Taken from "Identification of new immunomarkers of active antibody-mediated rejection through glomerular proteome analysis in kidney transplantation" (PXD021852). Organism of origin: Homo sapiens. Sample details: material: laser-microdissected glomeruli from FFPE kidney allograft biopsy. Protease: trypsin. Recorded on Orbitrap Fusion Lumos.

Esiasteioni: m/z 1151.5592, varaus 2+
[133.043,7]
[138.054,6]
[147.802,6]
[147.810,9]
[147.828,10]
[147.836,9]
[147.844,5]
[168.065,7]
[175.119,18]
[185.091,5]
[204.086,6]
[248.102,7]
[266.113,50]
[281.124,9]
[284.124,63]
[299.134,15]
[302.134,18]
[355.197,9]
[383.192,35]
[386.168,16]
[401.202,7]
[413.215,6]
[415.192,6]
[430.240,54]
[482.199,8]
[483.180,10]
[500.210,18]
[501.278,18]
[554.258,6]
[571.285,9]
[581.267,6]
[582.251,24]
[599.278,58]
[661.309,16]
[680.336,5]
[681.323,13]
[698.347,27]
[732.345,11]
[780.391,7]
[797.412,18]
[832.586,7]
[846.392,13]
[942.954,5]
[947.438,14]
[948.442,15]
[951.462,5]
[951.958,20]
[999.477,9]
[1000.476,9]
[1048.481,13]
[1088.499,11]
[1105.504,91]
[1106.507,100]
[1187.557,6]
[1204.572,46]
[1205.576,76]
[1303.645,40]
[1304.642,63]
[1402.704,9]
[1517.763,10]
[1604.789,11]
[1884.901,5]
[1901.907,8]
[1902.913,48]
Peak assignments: y1+ = 175.119 | y4+ = 430.240 | y5+ = 501.278 | y6+ = 661.309 | y7+ = 732.345 | y8+ = 846.392 | y9+ = 947.438 | y10+ = 1048.481 | y11+ = 1105.504 | y12+ = 1204.572 | y13+ = 1303.645 | y14+ = 1402.704 | y19+ = 1901.907 | y19++ = 951.462 | b3+ = 302.134 | b4+ = 401.202 | b10+ = 999.477 | y4-NH3+ = 413.215 | y12-NH3+ = 1187.557 | y19-NH3+ = 1884.901 | y19-NH3++ = 942.954 | b3-H2O+ = 284.124 | b4-H2O+ = 383.192 | b7-H2O+ = 681.323 | internal-PS = 185.091 | internal-PSN-H2O = 281.124 | internal-PSN = 299.134 | internal-PSNS = 386.168 | internal-NSNV = 415.192 | internal-PSNSN = 500.210 | internal-PSNSNV = 599.278 | immonium C(cam) = 133.043 | y9+ isotope = 948.442 | b10+ isotope = 1000.476 | y11+ isotope = 1106.507 | y13+ isotope = 1304.642
Ranking:
  [+27.9949]-VSSVPSNSNVVVGTTNAC[+57.0215]APSAR | 60%
  VS[+27.9949]SVPSNSNVVVGTTNAC[+57.0215]APSAR | 15%
  VSS[+27.9949]VPSNSNVVVGTTNAC[+57.0215]APSAR | 15%
Protein: Keratin, type II cuticular Hb6 (KRT86, O43790)